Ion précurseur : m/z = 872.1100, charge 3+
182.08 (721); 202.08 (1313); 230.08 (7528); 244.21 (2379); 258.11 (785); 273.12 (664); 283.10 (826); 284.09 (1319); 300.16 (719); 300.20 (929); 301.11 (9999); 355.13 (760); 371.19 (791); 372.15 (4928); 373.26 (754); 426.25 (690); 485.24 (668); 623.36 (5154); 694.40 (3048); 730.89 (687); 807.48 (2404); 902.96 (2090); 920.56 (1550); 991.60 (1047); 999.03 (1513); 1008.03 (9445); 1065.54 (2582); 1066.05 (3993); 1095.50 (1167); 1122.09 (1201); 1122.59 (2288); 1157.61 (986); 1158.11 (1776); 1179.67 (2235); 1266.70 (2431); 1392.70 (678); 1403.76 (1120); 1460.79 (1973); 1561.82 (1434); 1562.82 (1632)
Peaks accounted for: 623.36 -> y5, 694.40 -> y6 +A, 807.48 -> y7 +L, 920.56 -> y8 +I, 991.60 -> y9 +A, 1179.67 -> y11 +GM, 1266.70 -> y12 +S, 1403.76 -> y13 +H, 1460.79 -> y14 +G, 730.89 -> y14(2+), 1561.82 -> y15 +T, 902.96 -> y17(2+) +GW, 1008.03 -> y19(2+) +PL, 1065.54 -> y20(2+) +D, 1122.09 -> y21(2+) +L, 1157.61 -> y22(2+) +A, 230.08 -> b2 +ND, 301.11 -> b3 +A, 372.15 -> b4 +A, 485.24 -> b5 +L, 999.03 -> y19-H2O(2+), 283.10 -> b3-H2O, 284.09 -> b3-NH3, 355.13 -> b4-NH3, 202.08 -> a2, 273.12 -> a3, 258.11 -> internal-DAA, 300.16 -> internal-ALD, 371.19 -> internal-DAAL, 1066.05 -> y20(2+) iso1, 1122.59 -> y21(2+) iso1, 1158.11 -> y22(2+) iso1, 1562.82 -> y15 iso1
Sequences that fit: {"NDAALDPLGWTGHSGMAILAPHLTR": "confident"}
Calculated mass: 2613.3122 Da
Precursor mass error: -1.5 ppm
Share of listed intensity explained: 92%
Bonds covered: 16 of 24
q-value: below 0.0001
Observed mass: 2613.308 Da
Order taken from the database: N1-D2, P7-L8, G9-W10, G15-M16, P21-R25

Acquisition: Species of origin: Entamoeba histolytica HM-1:IMSS. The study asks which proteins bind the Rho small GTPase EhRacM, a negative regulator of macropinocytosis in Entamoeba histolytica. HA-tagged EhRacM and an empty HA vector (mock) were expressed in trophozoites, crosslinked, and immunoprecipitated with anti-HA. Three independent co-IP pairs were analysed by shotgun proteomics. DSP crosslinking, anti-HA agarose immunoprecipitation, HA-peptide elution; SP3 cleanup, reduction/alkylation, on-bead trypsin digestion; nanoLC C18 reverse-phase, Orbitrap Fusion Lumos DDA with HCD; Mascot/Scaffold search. Sample conditions: strain: HM-1:IMSS; material: trophozoites; genotype: empty vector (pEhEx-HA mock); treatment: DSP crosslinking; medium: BIS medium; extract: anti-HA co-immunoprecipitation eluate. Digestion of the proteins employed trypsin. The mass spectrometer used for acquisition was Orbitrap Fusion Lumos.